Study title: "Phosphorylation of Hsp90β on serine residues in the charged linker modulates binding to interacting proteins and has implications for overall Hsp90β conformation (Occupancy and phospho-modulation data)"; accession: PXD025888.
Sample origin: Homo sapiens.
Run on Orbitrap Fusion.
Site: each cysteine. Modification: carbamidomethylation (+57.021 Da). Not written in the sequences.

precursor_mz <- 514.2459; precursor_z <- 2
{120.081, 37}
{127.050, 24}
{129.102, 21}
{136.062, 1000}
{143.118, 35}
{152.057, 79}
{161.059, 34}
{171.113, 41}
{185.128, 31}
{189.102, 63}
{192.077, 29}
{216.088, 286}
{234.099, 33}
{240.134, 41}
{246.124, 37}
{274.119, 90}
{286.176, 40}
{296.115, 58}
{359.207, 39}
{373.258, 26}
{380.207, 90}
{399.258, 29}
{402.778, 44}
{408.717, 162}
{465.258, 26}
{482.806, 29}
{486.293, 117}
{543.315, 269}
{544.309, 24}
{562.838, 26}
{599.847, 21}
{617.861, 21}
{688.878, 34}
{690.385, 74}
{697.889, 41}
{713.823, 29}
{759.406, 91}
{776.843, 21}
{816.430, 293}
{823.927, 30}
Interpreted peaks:
- 185.128: y1 +R[Label:13C(6)15N(4)]
- 286.176: y2 +T
- 399.258: y3 +I
- 486.293: y4 +S
- 543.315: y5 +G
- 690.385: y6 +F
- 171.113: b2 +LG
- 759.406: y7-H3PO4
- 380.207: y7-H3PO4 2+
- 816.430: y8-H3PO4
- 408.717: y8-H3PO4 2+
- 240.134: b3-H3PO4
- 143.118: a2
- 465.258: precursor-H3PO4 2+
- 120.081: F immonium
Top candidate: LGS[Phospho]FGSITR[Label:13C(6)15N(4)]
Reliability: 99%
PTMs: phosphorylation on S3 and a heavy SILAC label on R9 | Elemental formula: C35[13C]6H69N8[15N]4O16P | Theoretical neutral mass: 1026.4775 Da | Precursor error: -0.2 ppm | Backbone bonds with an ion: 7 of 8 | From protein: Filamin-C (FLNC, Q14315) | Neutral mass: 1026.477 Da